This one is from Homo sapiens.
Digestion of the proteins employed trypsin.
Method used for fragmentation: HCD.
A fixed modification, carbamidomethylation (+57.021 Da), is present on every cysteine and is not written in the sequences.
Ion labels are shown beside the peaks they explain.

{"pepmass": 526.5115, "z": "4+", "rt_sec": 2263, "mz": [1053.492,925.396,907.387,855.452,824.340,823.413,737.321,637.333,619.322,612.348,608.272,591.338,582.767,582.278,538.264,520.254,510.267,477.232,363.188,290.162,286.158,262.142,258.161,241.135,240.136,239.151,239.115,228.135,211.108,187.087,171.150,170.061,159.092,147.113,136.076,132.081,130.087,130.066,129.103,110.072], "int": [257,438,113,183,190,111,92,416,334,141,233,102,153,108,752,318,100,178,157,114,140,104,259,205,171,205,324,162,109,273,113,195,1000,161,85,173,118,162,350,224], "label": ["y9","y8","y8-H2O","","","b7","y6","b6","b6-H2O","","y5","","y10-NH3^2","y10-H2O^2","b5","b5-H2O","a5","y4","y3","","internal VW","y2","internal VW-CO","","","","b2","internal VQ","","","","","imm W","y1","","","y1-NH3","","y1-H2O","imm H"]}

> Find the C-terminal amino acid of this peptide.
The residue is lysine (K).

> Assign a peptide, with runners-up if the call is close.
HTLGEVWVQKTSEMNTDK
Estimated confidence: 0.99

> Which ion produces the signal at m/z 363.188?
The ion y3 gives the peak at m/z 363.188; it corresponds to the last 3 residues (TDK), charge 1+.

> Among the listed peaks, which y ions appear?
y1, y2, y3, y4, y5, y6, y8 and y9.